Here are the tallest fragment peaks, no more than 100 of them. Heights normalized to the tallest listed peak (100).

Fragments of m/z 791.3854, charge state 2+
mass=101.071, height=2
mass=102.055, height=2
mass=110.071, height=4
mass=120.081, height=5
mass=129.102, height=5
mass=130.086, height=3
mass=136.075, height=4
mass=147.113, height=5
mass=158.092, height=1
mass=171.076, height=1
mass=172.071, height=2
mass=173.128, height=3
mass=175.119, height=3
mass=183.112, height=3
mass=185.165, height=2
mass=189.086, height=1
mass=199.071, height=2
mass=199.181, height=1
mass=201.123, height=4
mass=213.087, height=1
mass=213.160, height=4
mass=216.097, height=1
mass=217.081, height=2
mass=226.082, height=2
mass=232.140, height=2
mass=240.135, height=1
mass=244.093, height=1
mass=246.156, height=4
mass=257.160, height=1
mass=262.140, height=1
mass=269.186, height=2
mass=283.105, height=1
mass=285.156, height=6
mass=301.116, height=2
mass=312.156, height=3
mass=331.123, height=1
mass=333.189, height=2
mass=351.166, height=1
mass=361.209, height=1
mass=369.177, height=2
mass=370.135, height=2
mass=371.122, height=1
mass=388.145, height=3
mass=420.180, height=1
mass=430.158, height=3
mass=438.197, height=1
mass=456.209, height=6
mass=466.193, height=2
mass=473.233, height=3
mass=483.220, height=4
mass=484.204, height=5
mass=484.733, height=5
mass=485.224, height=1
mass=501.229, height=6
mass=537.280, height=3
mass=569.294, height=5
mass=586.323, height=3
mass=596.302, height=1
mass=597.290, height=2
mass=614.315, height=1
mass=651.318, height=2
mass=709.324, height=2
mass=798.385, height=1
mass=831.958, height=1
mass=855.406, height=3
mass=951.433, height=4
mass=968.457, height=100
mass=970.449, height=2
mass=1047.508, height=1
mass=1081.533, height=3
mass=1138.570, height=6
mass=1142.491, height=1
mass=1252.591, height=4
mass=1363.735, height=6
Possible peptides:
- ISENGLP[Oxidation]GFNGFTGR, 90%
Modified residues: oxidation on P7
Chemical formula: C69H104N20O23
Monoisotopic mass: 1580.7583 Da
Error: -1.3 ppm
Intensity explained: 72%
Backbone bonds with an ion: 12 of 14
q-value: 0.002
From protein: Collagen alpha-5(IV) chain isoform X1 (col4a5, A0AC58FXL4)
Position in protein: 166-180
Peak labels: 175.119 = y1 +R; 232.140 = y2 +G; 333.189 = y3 +T; 537.280 = y5 +GF; 651.318 = y6 +N; 798.385 = y7 +F; 855.406 = y8 +G; 968.457 = y9 +P[Oxidation]; 484.733 = y9++; 1081.533 = y10 +L; 1138.570 = y11 +G; 1252.591 = y12 +N; 201.123 = b2 +IS; 501.229 = b5 +ENG; 614.315 = b6 +L; 158.092 = y1-NH3; 951.433 = y9-NH3; 183.112 = b2-H2O; 312.156 = b3-H2O; 483.220 = b5-H2O; 484.204 = b5-NH3; 596.302 = b6-H2O; 597.290 = b6-NH3; 173.128 = a2; 473.233 = a5; 171.076 = int. P[Oxidation]G; 172.071 = int. NG; 189.086 = int. SE-CO; 199.071 = int. SE-H2O; 216.097 = int. EN-CO; 217.081 = int. SE; 226.082 = int. EN-H2O; 244.093 = int. EN; 283.105 = int. ENG-H2O; 285.156 = int. NGL; 301.116 = int. ENG; 331.123 = int. SEN; 388.145 = int. SENG; 102.055 = immonium E; 120.081 = immonium F

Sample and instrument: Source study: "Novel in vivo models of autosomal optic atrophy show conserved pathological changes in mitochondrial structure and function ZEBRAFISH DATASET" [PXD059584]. Species of origin: Danio rerio. Sample details: material: larval heads. Protease: trypsin. Source instrument: Q Exactive. Processing: isotope clusters collapsed and converted to charge 1; other peaks left as measured.